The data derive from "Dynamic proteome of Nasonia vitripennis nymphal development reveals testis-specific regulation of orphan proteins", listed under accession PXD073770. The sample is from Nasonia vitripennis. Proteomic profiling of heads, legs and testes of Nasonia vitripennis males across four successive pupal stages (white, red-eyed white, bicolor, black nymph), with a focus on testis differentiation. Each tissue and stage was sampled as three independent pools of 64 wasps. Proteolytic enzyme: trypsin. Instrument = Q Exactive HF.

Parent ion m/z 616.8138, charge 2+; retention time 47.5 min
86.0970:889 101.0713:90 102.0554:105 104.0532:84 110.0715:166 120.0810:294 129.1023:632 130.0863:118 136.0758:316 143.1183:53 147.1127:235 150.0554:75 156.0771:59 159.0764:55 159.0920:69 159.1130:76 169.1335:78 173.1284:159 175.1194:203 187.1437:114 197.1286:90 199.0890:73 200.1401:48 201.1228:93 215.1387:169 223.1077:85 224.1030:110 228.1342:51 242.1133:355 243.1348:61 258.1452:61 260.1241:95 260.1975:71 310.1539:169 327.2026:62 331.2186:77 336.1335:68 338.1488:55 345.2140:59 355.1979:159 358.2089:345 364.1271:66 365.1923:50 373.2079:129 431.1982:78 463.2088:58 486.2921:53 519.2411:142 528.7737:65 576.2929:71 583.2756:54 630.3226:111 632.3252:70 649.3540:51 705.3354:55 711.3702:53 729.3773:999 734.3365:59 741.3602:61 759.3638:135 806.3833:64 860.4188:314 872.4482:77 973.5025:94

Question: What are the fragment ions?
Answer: y1 +K 147.1127; y5 519.2411; y6 +L 632.3252; y7 +P 729.3773; y7^2 365.1923; y8 +M 860.4188; y9 +L 973.5025; b2 +AS 159.0764; b3 +T 260.1241; b4 +L 373.2079; y1-18 129.1023; y1-17 130.0863; y2-18 258.1452; y7-18 711.3702; y10-18^2 528.7737; b3-18 242.1133; b4-18 355.1979; a4 345.2140; internal TL-28 187.1437; internal TL-18 197.1286; internal TL 215.1387; internal LGG 228.1342; internal PLGGEE 583.2756; Imm-L/I 86.0970; Imm-E 102.0554; Imm-M 104.0532

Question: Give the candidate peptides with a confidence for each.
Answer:
1) ASTLMPLGGEEK (prob. 99%)

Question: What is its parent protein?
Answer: Malate dehydrogenase (A0A7M7TEE0), residues 273 to 284; it is shared, with other genes numbering 1.